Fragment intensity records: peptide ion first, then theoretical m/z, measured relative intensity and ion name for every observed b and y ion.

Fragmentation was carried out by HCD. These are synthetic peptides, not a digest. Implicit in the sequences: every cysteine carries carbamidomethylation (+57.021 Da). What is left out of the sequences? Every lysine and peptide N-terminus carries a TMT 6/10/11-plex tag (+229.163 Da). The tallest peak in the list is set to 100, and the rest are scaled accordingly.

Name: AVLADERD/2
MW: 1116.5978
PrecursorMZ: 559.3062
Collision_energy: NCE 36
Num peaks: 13
134.045 3 y(1)
290.146 13 y(2)
301.207 17 b(1)
400.276 15 b(2)
419.188 100 y(3)
492.787 13 b(7) 2+
513.360 17 b(3)
534.215 3 y(4)
584.397 11 b(4)
699.424 80 b(5)
718.337 4 y(6)
817.405 4 y(7)
828.466 7 b(6)

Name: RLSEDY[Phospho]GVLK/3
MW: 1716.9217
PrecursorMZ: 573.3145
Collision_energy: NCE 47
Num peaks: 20
193.639 25 b(1) 2+
250.181 4 b(2) 2+
293.697 8 b(3) 2+
358.219 15 b(4) 2+
376.276 84 y(1)
386.271 16 b(1)
415.732 100 b(5) 2+
489.360 69 y(2)
499.355 4 b(2)
537.247 14 b(6) 2+
565.758 15 b(7) 2+
586.387 3 b(3)
588.428 7 y(3)
615.292 2 b(8) 2+
645.450 13 y(4)
715.430 5 b(4)
830.457 15 b(5)
888.479 2 y(5)
1073.487 1 b(6)
1130.508 4 b(7)

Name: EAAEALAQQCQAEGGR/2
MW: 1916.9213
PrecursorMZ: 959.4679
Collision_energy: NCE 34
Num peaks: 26
175.119 20 y(1)
232.140 6 y(2)
289.162 82 y(3)
359.213 100 b(1)
418.204 15 y(4)
430.250 65 b(2)
489.242 16 y(5)
501.287 52 b(3)
617.300 9 y(6)
630.330 74 b(4)
701.367 63 b(5)
777.331 13 y(7)
814.451 51 b(6)
885.488 34 b(7)
905.389 14 y(8)
1013.547 15 b(8)
1033.448 16 y(9)
1104.485 30 y(10)
1141.605 8 b(9)
1217.569 14 y(11)
1288.606 17 y(12)
1301.636 2 b(10)
1417.649 6 y(13)
1429.694 1 b(11)
1488.686 5 y(14)
1559.723 4 y(15)

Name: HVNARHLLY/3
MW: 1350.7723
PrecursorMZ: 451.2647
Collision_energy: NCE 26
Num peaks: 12
182.081 13 y(1)
290.674 2 b(3) 2+
295.165 5 y(2)
367.229 5 b(1)
404.243 8 b(5) 2+
466.298 2 b(2)
472.772 67 b(6) 2+
529.314 100 b(7) 2+
585.857 38 b(8) 2+
772.446 2 y(6)
807.479 2 b(5)
886.489 2 y(7)

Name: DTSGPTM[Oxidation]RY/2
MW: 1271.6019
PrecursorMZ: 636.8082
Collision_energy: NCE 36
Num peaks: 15
182.081 6 y(1)
338.182 14 y(2)
345.197 56 b(1)
446.245 18 b(2)
485.218 4 y(3)
533.277 31 b(3)
546.271 14 b(8) 2+
590.298 100 b(4)
683.318 4 y(5)
687.351 9 b(5)
740.340 4 y(6)
788.399 66 b(6)
827.372 8 y(7)
928.419 14 y(8)
935.434 8 b(7)

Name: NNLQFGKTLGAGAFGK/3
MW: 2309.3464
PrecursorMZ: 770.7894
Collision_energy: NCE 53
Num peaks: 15
344.213 100 b(1)
376.276 24 y(1)
433.297 25 y(2)
458.256 98 b(2)
571.340 35 b(3)
580.366 12 y(3)
651.403 4 y(4)
681.401 2 b(8) 2+
699.399 20 b(4)
708.424 4 y(5)
779.461 2 y(6)
836.483 4 y(7)
846.467 4 b(5)
903.489 5 b(6)
949.567 2 y(8)

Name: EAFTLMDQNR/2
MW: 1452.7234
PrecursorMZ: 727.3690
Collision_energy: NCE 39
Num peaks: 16
175.119 38 y(1)
289.162 9 y(2)
359.213 46 b(1)
417.220 100 y(3)
430.250 33 b(2)
532.247 6 y(4)
577.318 27 b(3)
663.288 9 y(5)
678.366 43 b(4)
776.372 9 y(6)
791.450 43 b(5)
877.420 14 y(7)
922.491 12 b(6)
1024.488 13 y(8)
1037.517 37 b(7)
1095.525 25 y(9)

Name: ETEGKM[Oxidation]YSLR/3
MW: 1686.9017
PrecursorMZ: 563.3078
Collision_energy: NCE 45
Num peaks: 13
175.119 100 y(1)
288.203 15 y(2)
359.213 40 b(1)
375.235 9 y(3)
460.260 18 b(2)
502.295 51 b(5) 2+
538.298 17 y(4)
575.813 5 b(6) 2+
589.303 21 b(3)
646.325 16 b(4)
665.355 2 y(9) 2+
757.402 1 b(9) 2+
1313.681 14 b(7)